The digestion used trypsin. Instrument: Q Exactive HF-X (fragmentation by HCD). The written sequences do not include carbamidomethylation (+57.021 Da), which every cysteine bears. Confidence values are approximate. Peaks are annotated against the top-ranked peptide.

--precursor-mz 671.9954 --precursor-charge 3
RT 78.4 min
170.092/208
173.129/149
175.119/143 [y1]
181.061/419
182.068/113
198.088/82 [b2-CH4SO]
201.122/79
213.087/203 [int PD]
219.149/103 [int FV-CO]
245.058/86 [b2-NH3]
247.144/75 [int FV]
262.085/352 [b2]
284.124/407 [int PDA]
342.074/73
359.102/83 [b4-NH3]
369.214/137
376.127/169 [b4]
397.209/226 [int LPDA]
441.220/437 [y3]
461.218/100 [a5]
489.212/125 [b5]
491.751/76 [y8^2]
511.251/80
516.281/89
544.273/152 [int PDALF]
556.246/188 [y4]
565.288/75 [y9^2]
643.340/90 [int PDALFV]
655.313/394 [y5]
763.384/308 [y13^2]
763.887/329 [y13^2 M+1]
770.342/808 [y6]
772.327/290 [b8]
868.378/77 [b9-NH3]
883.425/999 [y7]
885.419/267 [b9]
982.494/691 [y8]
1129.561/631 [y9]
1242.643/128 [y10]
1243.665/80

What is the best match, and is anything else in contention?
NM(ox)GGLPDALFVIDVDHER
Confidence: confident, 99%

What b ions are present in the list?
b2, b4, b5, b8 and b9.

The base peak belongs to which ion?
mz=883.425; ion=y7; description=the last 7 residues (IDVDHER), charge 1+